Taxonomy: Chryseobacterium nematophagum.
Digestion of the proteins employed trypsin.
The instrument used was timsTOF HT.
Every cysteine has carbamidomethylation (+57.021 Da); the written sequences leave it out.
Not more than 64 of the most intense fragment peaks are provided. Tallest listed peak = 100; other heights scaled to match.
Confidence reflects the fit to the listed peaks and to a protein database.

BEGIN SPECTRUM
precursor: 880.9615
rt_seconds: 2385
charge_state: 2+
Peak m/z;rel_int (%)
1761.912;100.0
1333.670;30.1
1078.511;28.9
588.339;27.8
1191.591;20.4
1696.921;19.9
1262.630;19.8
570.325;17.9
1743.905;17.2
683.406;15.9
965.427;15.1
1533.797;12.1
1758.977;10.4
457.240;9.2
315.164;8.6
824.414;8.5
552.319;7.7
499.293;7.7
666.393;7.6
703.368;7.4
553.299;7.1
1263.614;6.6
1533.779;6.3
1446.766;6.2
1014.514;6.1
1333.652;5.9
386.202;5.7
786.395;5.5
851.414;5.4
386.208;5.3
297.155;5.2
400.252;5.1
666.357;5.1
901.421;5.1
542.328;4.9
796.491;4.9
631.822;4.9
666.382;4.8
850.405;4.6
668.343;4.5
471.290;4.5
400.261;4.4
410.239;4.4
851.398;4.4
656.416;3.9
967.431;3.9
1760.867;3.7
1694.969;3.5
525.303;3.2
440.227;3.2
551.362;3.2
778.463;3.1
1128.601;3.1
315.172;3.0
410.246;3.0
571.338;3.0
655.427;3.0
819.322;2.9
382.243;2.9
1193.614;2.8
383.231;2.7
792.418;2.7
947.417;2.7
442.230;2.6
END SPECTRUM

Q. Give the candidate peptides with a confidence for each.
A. INSIAAIIDM[+15.9949]DPSKEK
Probability correct: 99%

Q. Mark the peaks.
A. {"588.339": "y5", "703.368": "y6", "850.405": "y7", "965.427": "y8", "1078.511": "y9", "1191.591": "y10", "1262.630": "y11", "631.822": "y11++", "1333.670": "y12", "1446.766": "y13", "1533.779": "y14", "824.414": "y15++", "315.164": "b3", "499.293": "b5", "570.325": "b6", "683.406": "b7", "796.491": "b8", "947.417": "y8-H2O", "1014.514": "y9-CH4SO", "792.418": "y15-CH4SO++", "297.155": "b3-H2O", "410.239": "b4-H2O", "552.319": "b6-H2O", "553.299": "b6-NH3", "666.382": "b7-NH3", "542.328": "a6", "386.202": "internal NSIA", "442.230": "internal PSKE"}

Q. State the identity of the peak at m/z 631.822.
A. m/z 631.822 is due to y11++, that is, the last 11 residues (AIIDMDPSKEK), charge 2+.

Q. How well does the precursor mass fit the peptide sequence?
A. Calculated m/z 880.9586 implies an error of +3.3 ppm.

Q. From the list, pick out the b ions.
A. b3, b5, b6, b7 and b8.

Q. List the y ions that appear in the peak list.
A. y5, y6, y7, y8, y9, y10, y11, y12, y13, y14 and y15.